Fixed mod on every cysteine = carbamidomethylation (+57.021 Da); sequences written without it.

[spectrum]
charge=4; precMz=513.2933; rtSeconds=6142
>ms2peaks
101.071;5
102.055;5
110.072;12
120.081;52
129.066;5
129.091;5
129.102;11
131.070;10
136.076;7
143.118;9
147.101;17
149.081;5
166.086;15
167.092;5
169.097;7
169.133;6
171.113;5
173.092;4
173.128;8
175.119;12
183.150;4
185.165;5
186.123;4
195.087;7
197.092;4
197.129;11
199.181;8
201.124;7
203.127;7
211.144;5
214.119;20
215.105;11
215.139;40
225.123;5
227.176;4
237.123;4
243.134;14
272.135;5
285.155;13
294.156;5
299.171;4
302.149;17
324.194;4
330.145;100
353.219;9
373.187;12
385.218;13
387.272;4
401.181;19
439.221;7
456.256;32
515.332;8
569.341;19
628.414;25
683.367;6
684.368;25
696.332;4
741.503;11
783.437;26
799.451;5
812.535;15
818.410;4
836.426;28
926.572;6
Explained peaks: 836.43 -> y8; 175.12 -> y1; 110.07 -> imm H; 136.08 -> imm Y; 169.13 -> b3-H2O(2+); 102.06 -> imm E; 818.41 -> y8-H2O
Top hit: LKIPVGAELVGHPTTGAAYR (60%)

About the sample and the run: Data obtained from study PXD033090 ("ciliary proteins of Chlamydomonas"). Sample from Chlamydomonas reinhardtii. Recorded for this sample: strain: 21gr (CC-1690, mt+); genotype: wild type; material: cilia. Protein digestion was performed with trypsin. Instrument = Q Exactive HF; fragmentation = HCD.